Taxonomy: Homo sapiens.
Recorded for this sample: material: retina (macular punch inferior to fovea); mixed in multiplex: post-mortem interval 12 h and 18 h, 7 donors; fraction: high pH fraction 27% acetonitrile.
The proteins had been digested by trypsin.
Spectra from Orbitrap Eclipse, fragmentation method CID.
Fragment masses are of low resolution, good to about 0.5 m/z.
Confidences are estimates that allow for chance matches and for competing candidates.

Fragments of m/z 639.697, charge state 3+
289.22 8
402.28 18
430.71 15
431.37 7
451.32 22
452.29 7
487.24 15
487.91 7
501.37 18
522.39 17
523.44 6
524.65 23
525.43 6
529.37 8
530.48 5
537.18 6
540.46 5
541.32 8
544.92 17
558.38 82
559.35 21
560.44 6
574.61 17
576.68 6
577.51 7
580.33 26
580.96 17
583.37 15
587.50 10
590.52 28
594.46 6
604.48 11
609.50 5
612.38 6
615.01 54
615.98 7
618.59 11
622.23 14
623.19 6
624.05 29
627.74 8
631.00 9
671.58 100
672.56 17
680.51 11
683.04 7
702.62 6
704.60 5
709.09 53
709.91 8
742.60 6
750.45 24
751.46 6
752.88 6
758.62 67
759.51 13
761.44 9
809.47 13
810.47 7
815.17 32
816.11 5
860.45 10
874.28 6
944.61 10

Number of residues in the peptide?
It contains 15 residues.

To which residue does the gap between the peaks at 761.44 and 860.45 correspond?
Observed 99.01, residue mass 99.07, matched to valine (V).

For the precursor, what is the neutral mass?
1916.069 Da; that is (m/z − 1.00728) times 3.

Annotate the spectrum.
289.22 (y2 +NR), 402.28 (y3 +I), 501.37 (y4 +V), 558.38 (y5 +G), 944.61 (y9), 529.37 (y10(2+) +L), 761.44 (b4), 860.45 (b5 +V), 544.92 (b7(2+) +LD), 580.33 (b8(2+) +A), 624.05 (b9(2+) +S), 680.51 (b10(2+) +L), 709.09 (b11(2+) +G), 815.17 (b13(2+) +VI), 540.46 (y5-H2O), 541.32 (y5-NH3), 615.01 (b9-H2O(2+)), 671.58 (y6 or b10-H2O(2+)), 758.62 (b12(2+) or y7), 559.35 (y5 M+1)

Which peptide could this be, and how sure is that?
(tmtpro)-DPPFVLDASLGVINR
Confidence: 0.99
Could also be: -

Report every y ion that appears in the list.
y2, y3, y4, y5, y9 and y10.

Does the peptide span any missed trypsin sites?
Missed sites: 0.